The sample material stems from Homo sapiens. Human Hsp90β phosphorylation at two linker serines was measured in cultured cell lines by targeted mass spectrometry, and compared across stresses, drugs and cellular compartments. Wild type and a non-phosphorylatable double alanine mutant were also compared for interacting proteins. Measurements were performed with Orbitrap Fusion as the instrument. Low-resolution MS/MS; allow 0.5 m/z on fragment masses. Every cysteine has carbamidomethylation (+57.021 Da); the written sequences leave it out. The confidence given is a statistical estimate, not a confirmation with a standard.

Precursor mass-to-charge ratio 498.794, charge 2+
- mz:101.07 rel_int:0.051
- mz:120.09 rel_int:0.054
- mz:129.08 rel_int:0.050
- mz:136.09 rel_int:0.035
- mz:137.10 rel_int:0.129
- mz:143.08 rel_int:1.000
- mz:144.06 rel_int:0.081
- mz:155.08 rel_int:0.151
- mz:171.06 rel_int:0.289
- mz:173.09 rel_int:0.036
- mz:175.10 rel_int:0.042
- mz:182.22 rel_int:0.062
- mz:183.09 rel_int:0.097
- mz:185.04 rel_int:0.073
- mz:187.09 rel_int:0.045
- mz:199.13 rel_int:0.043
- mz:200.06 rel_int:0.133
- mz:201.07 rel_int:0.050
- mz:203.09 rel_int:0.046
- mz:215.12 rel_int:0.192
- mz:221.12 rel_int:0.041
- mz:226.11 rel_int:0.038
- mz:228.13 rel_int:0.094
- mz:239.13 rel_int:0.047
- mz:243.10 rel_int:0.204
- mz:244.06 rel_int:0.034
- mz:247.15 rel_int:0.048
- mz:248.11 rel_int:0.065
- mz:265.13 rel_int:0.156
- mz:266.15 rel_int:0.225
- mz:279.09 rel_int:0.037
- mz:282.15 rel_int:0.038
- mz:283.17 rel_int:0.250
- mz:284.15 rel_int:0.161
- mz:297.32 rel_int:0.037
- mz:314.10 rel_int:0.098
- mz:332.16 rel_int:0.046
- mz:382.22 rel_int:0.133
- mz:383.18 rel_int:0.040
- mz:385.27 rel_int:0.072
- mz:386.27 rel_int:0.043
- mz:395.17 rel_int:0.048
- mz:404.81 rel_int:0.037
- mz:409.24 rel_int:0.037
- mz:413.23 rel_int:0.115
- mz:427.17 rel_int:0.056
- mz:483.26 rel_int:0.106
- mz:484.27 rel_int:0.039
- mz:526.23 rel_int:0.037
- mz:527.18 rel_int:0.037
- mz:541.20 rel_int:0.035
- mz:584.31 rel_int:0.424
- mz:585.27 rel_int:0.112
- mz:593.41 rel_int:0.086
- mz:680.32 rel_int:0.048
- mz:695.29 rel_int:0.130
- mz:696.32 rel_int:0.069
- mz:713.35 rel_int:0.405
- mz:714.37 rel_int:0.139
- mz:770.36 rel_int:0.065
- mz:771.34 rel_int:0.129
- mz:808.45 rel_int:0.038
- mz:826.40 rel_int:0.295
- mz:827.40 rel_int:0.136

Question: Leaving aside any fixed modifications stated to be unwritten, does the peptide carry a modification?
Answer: Yes, modified as follows: a heavy SILAC label on K9.

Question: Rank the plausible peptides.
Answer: GLLETTVQK[Label:13C(6)15N(2)] (prob. 99%)

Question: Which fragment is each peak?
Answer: {"y_1-H2O": 137.10, "a_2": 143.08, "y_1": 155.08, "b_2": 171.06, "y_2-H2O": 265.13, "b_3-H2O or y_2-NH3": 266.15, "y_2": 283.17, "b_3": 284.15, "y_3": 382.22, "y_3 isotope": 383.18, "b_4-H2O": 395.17, "b_4": 413.23, "y_4": 483.26, "y_4 isotope": 484.27, "y_5": 584.31, "y_5 isotope": 585.27, "y_6-H2O": 695.29, "y_6": 713.35, "b_7": 714.37, "y_7-H2O": 808.45, "y_7": 826.40, "y_7 isotope": 827.40}

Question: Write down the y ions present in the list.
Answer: y1, y2, y3, y4, y5, y6 and y7.

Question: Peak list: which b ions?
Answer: b2, b3, b4 and b7.

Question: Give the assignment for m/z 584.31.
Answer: m/z 584.31 is due to y_5, that is, the last 5 residues (TTVQK), charge 1+.